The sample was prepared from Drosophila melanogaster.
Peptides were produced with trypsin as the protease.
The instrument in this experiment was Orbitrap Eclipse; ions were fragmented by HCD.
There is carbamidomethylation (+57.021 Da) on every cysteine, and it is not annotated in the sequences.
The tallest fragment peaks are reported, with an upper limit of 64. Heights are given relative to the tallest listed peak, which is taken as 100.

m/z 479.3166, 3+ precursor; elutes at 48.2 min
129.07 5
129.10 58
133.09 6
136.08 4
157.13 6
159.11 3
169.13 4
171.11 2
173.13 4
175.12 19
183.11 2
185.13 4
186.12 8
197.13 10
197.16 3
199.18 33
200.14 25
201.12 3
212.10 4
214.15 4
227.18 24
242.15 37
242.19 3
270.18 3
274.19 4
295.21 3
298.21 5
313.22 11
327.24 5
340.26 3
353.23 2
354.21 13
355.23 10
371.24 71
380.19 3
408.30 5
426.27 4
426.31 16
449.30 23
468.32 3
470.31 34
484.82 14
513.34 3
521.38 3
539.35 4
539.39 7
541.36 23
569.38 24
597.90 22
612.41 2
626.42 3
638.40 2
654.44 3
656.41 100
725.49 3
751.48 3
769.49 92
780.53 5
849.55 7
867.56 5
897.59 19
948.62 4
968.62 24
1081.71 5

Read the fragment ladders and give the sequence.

Precursor: m/z 479.3166; charge: 3+; neutral mass: 1434.928 Da.

We read the y series from the C-terminus, starting from water plus a proton (19.018):
y1 175.12: +156.10 = R
y2 274.19: +99.07 = V
y3 371.24: +97.05 = P
y4 470.31: +99.07 = V
y5 569.38: +99.07 = V
y6 656.41: +87.03 = S
y7 769.49: +113.08 = L/I
y8 897.59: +128.10 = K
y9 968.62: +71.03 = A
y10 1081.71: +113.09 = L/I
End of the y ladder to MH+: 354.23 = a gap that this step does not resolve

b ladder (N-terminus first), start = proton (1.007):
b ion 129.07: +128.06 = a gap (could be Q, or A + G, in either order)
b ion 242.15: +113.08 = L/I
b ion 355.23: +113.08 = L/I
b ion 468.32: +113.09 = L/I
b ion 539.35: +71.03 = A
b ion 780.53: +241.18 = a gap (could be K + L/I, in either order)
b ion 867.56: +87.03 = S

From these steps alone: {128.06}LLLAKLSVVPVR. Any L could be I.

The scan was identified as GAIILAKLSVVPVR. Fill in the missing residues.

The gap of 128.06 is GA, calculated 128.059.
The whole peptide comes to 1434.929 Da, against 1434.928 measured.

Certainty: secure, 99%
Ion assignments:
| m/z | ion |
|---|---|
| 129.07 | b2 |
| 157.13 | internal-AI-CO |
| 169.13 | internal-VP-CO |
| 173.13 | internal-LS-CO |
| 175.12 | y1 |
| 183.11 | internal-LS-H2O |
| 185.13 | internal-AI |
| 186.12 | y3++ |
| 197.13 | internal-VP |
| 199.18 | internal-II-CO |
| 200.14 | internal-AK |
| 201.12 | internal-LS |
| 214.15 | a3 |
| 227.18 | internal-II |
| 242.15 | b3 |
| 242.19 | internal-KL |
| 274.19 | y2 |
| 298.21 | internal-AII |
| 313.22 | internal-LAK |
| 327.24 | a4 |
| 340.26 | internal-IIL |
| 353.23 | y3-H2O |
| 354.21 | y3-NH3 |
| 355.23 | b4 |
| 371.24 | y3 |
| 426.31 | internal-ILAK |
| 449.30 | y8++ |
| 468.32 | b5 |
| 470.31 | y4 |
| 484.82 | y9++ |
| 539.35 | b6 |
| 541.36 | y10++ |
| 569.38 | y5 |
| 597.90 | y11++ |
| 638.40 | y6-H2O |
| 654.44 | y12++ |
| 656.41 | y6 |
| 751.48 | y7-H2O |
| 769.49 | y7 |
| 780.53 | b8 |
| 849.55 | b9-H2O |
| 867.56 | b9 |
| 897.59 | y8 |
| 948.62 | b10-H2O |
| 968.62 | y9 |
| 1081.71 | y10 |